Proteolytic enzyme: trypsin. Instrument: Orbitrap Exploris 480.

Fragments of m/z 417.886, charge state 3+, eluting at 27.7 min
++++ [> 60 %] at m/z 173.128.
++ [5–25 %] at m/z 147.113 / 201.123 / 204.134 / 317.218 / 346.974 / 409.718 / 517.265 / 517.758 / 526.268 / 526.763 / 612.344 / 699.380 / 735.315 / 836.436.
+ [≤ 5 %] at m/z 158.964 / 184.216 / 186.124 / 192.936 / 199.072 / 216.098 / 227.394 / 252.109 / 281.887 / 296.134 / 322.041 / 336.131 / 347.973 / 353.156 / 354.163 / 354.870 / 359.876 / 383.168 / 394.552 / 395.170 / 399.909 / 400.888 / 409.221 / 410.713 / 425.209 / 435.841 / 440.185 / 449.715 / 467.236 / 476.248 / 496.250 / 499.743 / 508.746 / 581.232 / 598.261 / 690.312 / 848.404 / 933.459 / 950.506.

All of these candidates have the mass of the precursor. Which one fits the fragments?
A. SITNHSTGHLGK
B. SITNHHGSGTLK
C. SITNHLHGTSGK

Final answer: A, SITNHSTGHLGK. Matched ions (b and y): 8 for A, 5 for B and 6 for C.

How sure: firm, 99%
Peaks accounted for:
  147.113 y1
  204.134 y2
  317.218 y3
  612.344 y6
  699.380 y7
  836.436 y8
  526.268 y10 2+
  201.123 b2
  186.124 y2-H2O
  409.718 y8-H2O 2+
  933.459 y9-NH3
  467.236 y9-NH3 2+
  517.265 y10-H2O 2+
  517.758 y10-NH3 2+
  173.128 a2
  216.098 internal TN
  252.109 internal NH
  296.134 internal TGH
  353.156 internal TNH
  383.168 internal HSTG
  409.221 internal TGHL